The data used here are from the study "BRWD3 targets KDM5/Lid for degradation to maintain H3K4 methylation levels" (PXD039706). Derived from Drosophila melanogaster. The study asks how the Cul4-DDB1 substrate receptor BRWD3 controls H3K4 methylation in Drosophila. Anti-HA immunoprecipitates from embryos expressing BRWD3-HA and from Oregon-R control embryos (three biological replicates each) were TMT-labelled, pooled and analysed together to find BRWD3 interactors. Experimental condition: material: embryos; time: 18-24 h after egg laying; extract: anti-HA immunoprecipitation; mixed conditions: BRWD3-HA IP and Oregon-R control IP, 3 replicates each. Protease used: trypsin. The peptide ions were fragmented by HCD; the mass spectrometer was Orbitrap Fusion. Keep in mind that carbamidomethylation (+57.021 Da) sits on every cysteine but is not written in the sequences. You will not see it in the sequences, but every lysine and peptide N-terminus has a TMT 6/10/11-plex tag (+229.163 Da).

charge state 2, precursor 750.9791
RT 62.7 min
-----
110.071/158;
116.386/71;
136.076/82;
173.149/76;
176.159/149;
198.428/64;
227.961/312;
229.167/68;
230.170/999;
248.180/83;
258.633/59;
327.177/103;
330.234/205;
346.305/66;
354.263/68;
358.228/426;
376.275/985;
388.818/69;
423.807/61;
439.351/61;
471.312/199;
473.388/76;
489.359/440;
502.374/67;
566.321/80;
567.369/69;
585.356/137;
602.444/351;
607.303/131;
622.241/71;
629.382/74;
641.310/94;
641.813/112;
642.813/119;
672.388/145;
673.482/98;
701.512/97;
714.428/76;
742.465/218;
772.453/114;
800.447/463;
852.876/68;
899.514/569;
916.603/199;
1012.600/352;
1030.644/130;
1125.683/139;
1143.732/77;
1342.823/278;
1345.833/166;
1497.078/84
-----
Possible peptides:
- QLNSQVLLK 99%
Modified residues: only the fixed ones | Chemical formula: C62[13C]8H123N15[15N]2O18 | Error: -0.3 ppm | Backbone bonds with an ion: 8 of 8 | Protein match: HEAT repeat-containing protein 1 homolog (Heatr1, Q9VM75) | Position in protein: 2016-2024 | Taxon: Drosophila melanogaster
What each peak is:
-----
110.071/158 = ?;
116.386/71 = ?;
136.076/82 = ?;
173.149/76 = ?;
176.159/149 = ?;
198.428/64 = ?;
227.961/312 = ?;
229.167/68 = ?;
230.170/999 = tag ion;
248.180/83 = ?;
258.633/59 = ?;
327.177/103 = ?;
330.234/205 = a1;
346.305/66 = ?;
354.263/68 = ?;
358.228/426 = b1;
376.275/985 = y1;
388.818/69 = ?;
423.807/61 = ?;
439.351/61 = ?;
471.312/199 = b2;
473.388/76 = ?;
489.359/440 = y2;
502.374/67 = ?;
566.321/80 = ?;
567.369/69 = ?;
585.356/137 = b3;
602.444/351 = y3;
607.303/131 = ?;
622.241/71 = ?;
629.382/74 = ?;
641.310/94 = ?;
641.813/112 = ?;
642.813/119 = ?;
672.388/145 = b4;
673.482/98 = ?;
701.512/97 = y4;
714.428/76 = ?;
742.465/218 = parent-NH3(2+);
772.453/114 = a5;
800.447/463 = b5;
852.876/68 = ?;
899.514/569 = b6;
916.603/199 = y6;
1012.600/352 = b7;
1030.644/130 = y7;
1125.683/139 = b8;
1143.732/77 = y8;
1342.823/278 = ?;
1345.833/166 = ?;
1497.078/84 = ?
-----